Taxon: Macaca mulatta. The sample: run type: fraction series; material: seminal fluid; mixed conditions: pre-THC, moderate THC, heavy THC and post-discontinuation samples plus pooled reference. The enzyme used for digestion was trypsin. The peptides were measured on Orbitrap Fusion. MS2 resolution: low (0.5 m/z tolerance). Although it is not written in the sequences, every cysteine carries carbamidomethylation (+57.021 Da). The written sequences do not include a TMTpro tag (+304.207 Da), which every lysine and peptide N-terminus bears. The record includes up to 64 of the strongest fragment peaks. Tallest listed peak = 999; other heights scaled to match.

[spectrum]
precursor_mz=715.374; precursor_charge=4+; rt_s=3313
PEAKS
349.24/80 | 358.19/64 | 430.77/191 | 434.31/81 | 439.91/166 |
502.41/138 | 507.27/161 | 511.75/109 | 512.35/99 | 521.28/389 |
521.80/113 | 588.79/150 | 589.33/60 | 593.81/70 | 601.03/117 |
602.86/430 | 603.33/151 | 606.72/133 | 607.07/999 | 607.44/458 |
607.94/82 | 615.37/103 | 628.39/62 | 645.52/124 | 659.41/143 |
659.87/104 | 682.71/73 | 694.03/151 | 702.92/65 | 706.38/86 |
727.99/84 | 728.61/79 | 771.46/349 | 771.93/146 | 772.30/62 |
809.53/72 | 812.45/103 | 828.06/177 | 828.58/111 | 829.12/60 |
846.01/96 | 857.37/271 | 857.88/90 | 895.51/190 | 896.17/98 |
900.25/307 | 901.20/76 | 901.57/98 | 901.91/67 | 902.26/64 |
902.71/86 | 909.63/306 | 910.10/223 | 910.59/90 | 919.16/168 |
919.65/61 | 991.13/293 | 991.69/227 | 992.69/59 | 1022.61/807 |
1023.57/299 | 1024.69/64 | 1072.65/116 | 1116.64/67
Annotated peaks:
812.45  y6
1022.61  y8 +PI
511.75  y8²⁺
727.99  y9²⁺ +K
771.46  y10²⁺ +S
828.06  y11²⁺ +I
909.63  y12²⁺ +Y
991.13  y13²⁺ +Y
1072.65  y14²⁺ +Y
434.31  b1 +E
628.39  b3 +GH
358.19  b4²⁺ +S
439.91  b5²⁺ +Y
521.28  b6²⁺ +Y
602.86  b7²⁺ +Y
659.41  b8²⁺ +I
702.92  b9²⁺ +S
919.16  b10²⁺ +K
645.52  b11³⁺ +P
857.37  b16³⁺
694.03  b9-H2O²⁺
1023.57  y8 M+1
Putative peptide: EGHSYYYISKPIHQQEDR, 99%
Chemical formula: C116[13C]14H194N30[15N]4O38
Calculated mass: 2857.4644 Da
Backbone bonds with an ion: 12 of 17
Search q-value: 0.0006
Order not shown by the fragments: G2-H3, H13-E16, D17-R18